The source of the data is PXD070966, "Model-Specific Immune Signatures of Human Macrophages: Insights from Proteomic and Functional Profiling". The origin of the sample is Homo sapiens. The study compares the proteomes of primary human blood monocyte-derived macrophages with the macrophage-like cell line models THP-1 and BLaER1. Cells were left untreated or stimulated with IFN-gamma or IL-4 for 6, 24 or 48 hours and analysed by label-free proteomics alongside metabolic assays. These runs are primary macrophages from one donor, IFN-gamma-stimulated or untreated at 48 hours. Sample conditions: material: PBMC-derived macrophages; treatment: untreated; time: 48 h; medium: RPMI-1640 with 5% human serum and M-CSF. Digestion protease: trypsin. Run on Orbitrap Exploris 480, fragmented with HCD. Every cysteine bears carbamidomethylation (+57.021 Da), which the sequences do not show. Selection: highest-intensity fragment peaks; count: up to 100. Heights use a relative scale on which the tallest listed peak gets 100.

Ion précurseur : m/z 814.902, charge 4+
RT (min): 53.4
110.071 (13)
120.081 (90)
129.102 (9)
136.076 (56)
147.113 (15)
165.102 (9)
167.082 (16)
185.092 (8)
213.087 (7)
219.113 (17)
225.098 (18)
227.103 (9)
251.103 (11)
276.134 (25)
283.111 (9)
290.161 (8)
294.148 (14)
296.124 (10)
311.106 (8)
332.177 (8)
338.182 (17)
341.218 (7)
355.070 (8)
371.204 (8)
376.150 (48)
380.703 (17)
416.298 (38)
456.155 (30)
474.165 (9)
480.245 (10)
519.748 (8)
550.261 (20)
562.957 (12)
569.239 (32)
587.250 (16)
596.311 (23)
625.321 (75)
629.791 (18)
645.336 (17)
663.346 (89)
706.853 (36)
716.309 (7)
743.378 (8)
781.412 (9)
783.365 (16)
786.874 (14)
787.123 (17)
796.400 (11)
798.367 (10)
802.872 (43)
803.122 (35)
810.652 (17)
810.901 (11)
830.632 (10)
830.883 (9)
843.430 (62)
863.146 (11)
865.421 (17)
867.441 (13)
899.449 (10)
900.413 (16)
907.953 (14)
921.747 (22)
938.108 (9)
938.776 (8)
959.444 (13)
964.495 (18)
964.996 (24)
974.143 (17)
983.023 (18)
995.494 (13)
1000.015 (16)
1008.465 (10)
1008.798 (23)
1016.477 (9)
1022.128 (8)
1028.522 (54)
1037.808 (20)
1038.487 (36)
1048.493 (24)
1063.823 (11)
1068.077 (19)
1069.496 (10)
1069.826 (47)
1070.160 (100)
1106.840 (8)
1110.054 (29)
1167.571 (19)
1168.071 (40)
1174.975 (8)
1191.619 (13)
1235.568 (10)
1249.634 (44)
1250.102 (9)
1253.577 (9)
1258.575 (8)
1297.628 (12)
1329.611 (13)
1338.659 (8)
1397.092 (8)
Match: HSLPDLPYDYGALEPHINAQIM[Oxidation]QLH[Oxidation]HSK [toss-up]; else HSLPDLPYDYGALEP[Oxidation]HINAQIM[Oxidation]QLHHSK [long shot]; else HSLPDLPYDYGALEPHINAQIM[Oxidation]QLHH[Oxidation]SK [long shot]; else HSLPDLPYDYGALEPH[Oxidation]INAQIM[Oxidation]QLHHSK [long shot]
The peaks do not settle the modification site.
Neutral mass: 3255.579 Da
Ions assigned (best match): {"110.07": "immonium H", "129.10": "y1-H2O", "136.08": "immonium Y", "147.11": "y1", "225.10": "b2", "332.18": "b6++", "338.18": "b3", "371.20": "y3", "376.15": "int PYD", "380.70": "b7++", "519.75": "b9++", "550.26": "b5", "629.79": "b11++", "645.34": "b6-H2O", "663.35": "b6", "810.65": "prec-NH3++++", "810.90": "prec-NH3++++ isotope", "843.43": "y14++", "865.42": "y22+++", "907.95": "y15++", "964.50": "y16++", "965.00": "y16++ isotope", "1000.02": "y17++", "1028.52": "y18++", "1038.49": "b9", "1110.05": "y19++", "1167.57": "y20++", "1168.07": "y20++ isotope", "1258.58": "b11", "1297.63": "y22++", "1329.61": "b12", "1338.66": "y11"}